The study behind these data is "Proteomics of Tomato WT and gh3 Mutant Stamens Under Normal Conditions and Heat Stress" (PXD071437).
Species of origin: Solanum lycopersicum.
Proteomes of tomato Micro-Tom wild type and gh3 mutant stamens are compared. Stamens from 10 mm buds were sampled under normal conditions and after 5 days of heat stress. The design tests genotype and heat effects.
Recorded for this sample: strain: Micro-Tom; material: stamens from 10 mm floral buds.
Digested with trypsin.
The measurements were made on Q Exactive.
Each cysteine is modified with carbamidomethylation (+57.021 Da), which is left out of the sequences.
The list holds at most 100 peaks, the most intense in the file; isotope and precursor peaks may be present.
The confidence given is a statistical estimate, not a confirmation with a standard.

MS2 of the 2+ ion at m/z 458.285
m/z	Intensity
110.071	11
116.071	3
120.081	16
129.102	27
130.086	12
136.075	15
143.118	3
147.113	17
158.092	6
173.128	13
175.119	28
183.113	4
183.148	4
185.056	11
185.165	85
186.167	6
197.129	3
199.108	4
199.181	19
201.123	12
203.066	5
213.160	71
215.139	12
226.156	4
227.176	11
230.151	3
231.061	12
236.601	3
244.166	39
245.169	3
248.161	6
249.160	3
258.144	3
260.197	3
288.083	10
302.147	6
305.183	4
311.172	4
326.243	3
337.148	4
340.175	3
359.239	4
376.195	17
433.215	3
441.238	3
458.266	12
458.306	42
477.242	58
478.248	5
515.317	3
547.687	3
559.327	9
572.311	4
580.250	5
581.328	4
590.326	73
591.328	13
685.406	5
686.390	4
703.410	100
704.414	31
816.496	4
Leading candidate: VIILTGSGR (0.99)
Modifications: none
Monoisotopic mass: 914.5549 Da
Bond coverage: 6 of 8
From protein: Enoyl-CoA hydratase (LOC101263745, A0A3Q7EEW3)
Position in protein: 56-64
Species: Solanum lycopersicum
Stretches of unproven order: G6-G8
Annotation:
mz,ion
175.119,y1
376.195,y4
477.242,y5
590.326,y6
703.410,y7
816.496,y8
213.160,b2
326.243,b3
158.092,y1-NH3
302.147,y3-NH3
572.311,y6-H2O
685.406,y7-H2O
686.390,y7-NH3
185.165,a2
197.129,internal LT-H2O
199.181,internal II-CO
215.139,internal LT
227.176,internal II
186.167,a2 iso1
478.248,y5 iso1
591.328,y6 iso1
704.414,y7 iso1